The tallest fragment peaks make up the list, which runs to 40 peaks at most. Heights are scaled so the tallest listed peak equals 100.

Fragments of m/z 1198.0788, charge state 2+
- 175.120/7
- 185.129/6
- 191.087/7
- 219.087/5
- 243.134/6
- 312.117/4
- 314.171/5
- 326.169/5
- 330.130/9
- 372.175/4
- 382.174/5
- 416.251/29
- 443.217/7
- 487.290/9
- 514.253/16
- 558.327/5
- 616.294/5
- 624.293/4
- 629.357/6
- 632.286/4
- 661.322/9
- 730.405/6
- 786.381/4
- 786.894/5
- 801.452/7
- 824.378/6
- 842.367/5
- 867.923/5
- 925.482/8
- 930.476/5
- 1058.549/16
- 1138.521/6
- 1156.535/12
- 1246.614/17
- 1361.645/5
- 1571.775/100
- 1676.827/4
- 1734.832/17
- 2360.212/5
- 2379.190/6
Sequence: ALEEAFYPLDGMGAEATAAAPTAK 0.99
PTMs: none; Elemental formula: C106H163N25O36S; Precursor mass error: +0.7 ppm; Explained intensity: 79%; Protein match: site-specific DNA-methyltransferase (adenine-specific) (SRIMR7_20875, A0ABY3Z3A6); Species: Streptomyces rimosus; Order taken from the database: A1-L2, P8-L9, G11-M12, G13-A14, P21-K24
What each peak is:
y4 416.251
y5 487.290
y6 558.327
y7 629.357
y8 730.405
y9 801.452
y10 930.476
y12 1058.549
y14 1246.614
y15 1361.645
y17 1571.775
y17^2 786.381
y18 1734.832
y18^2 867.923
b2 185.129
b3 314.171
b4 443.217
b5 514.253
b6 661.322
b7 824.378
int(LE) 243.134
int(EEA-H2O) 312.117
int(PLD) 326.169
int(EEA) 330.130
int(LEE) 372.175
int(AFY) 382.174

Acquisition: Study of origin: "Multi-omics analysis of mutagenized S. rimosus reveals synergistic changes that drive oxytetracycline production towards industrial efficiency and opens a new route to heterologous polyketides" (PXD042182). The specimen is from Streptomyces rimosus subsp. rimosus. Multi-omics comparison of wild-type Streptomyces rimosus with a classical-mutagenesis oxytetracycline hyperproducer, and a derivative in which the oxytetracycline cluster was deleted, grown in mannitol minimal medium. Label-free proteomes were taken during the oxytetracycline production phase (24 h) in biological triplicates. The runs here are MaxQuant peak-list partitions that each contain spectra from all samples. Conditions of this sample: material: cells. Digestion enzyme: trypsin. MS used: Q Exactive HF. Fragment peaks have been charge-reduced to 1+ wherever their charge could be determined.